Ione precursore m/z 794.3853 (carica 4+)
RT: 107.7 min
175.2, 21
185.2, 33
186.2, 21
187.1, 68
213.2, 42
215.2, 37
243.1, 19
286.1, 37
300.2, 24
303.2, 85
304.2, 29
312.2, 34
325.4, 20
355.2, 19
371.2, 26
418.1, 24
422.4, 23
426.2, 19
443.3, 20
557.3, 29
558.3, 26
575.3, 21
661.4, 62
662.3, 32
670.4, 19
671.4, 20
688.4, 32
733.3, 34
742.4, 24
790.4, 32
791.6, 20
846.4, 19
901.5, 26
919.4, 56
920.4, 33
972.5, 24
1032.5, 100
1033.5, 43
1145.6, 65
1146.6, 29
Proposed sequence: TLAMSAIVGGALGDEAGQQMQLLEEGWDQR (probable, 90%)
Mods: none
Formula: C134H216N38O47S2
Calculated monoisotopic mass: 3173.5121 Da
Error: -0.0 ppm
Share of listed intensity explained: 68%
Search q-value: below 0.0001
Source protein: Enoyl-[acyl-carrier-protein] reductase [NADH] (inhA, P42829)
Taxon: Mycolicibacterium smegmatis
Measured neutral mass: 3173.512 Da
Residues whose order the peaks leave open: T1-L2, M4-A6, V8-G10, L12-Q21, G26-W27
Assigned peaks:
175.2  y1
187.1  a2
215.2  b2
286.1  b3
303.2  y2
418.1  y3
557.3  b6-H2O
575.3  b6
661.4  y5
662.3  y5+i
670.4  b7-H2O
671.4  b7-NH3
688.4  b7
790.4  y6
791.6  y6+i
901.5  b10
919.4  y7
920.4  y7+i
972.5  b11
1032.5  y8
1033.5  y8+i
1145.6  y9
1146.6  y9+i

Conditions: The origin of the sample is Mycolicibacterium smegmatis. Sample details: material: whole cells; medium: Middlebrook 7H9; time: mid-exponential phase (OD600 0.8); genotype: wild type. The sample was digested using trypsin. The instrument used was Orbitrap Fusion. Fragment m/z values are accurate only to about 0.5.